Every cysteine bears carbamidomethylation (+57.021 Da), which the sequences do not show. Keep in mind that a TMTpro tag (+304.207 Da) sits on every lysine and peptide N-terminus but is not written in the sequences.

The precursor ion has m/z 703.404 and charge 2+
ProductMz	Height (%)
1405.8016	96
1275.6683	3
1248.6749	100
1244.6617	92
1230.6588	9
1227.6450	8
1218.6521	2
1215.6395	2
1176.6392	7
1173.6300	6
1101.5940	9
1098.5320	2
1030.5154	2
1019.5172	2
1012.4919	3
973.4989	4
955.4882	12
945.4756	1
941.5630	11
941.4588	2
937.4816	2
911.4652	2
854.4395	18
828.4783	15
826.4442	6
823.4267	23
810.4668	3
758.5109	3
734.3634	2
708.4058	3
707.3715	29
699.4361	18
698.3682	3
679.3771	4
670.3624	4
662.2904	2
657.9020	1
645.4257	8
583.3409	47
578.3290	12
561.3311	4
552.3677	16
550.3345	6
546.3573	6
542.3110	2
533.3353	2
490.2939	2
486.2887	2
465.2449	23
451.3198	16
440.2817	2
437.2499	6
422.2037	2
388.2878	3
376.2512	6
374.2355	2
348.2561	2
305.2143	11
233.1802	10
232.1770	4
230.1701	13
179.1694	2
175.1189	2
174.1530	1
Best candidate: MEAAFTK (more likely than not)
Assigned peaks:
mz,ion
1405.80,prec
707.37,b4
854.44,b5
699.44,y3
552.37,y2
451.32,y1
955.49,b6
305.21,whole tag
826.44,a5
679.38,a4
937.48,b6-H2O

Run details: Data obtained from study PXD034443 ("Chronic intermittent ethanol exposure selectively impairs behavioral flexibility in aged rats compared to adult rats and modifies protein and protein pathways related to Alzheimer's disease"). The sample is from Rattus norvegicus. The protease here was trypsin. The peptides were measured on Q Exactive HF.